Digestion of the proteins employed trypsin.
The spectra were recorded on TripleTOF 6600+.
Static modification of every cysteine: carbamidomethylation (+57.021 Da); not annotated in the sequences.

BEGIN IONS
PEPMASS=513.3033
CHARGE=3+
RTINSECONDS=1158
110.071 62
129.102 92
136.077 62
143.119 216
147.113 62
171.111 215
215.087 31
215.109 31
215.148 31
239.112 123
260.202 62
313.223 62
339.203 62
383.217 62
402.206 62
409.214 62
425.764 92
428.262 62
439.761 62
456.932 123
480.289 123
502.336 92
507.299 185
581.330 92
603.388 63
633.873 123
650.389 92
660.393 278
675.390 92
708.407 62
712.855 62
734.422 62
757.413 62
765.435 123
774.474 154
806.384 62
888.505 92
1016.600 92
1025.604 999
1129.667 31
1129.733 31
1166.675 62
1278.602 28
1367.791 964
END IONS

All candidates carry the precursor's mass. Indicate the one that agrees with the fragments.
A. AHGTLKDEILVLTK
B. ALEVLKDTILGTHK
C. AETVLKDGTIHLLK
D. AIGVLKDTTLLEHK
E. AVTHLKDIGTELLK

Selected: E, AVTHLKDIGTELLK. b and y ions that find a matching peak: 1 for A, 1 for B, 2 for C, 1 for D and 13 for E.

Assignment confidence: 99%
Fragment ions: 110.071 imm H, 129.102 y1-H2O, 143.119 a2, 147.113 y1, 171.111 b2, 383.217 b7^2+, 409.214 b4, 439.761 b8^2+, 507.299 precursor-H2O^3+, 633.873 y11^2+, 650.389 b6, 660.393 y6, 675.390 y12-H2O^2+, 765.435 b7, 888.505 y8, 1016.600 y9, 1129.667 y10, 1367.791 y12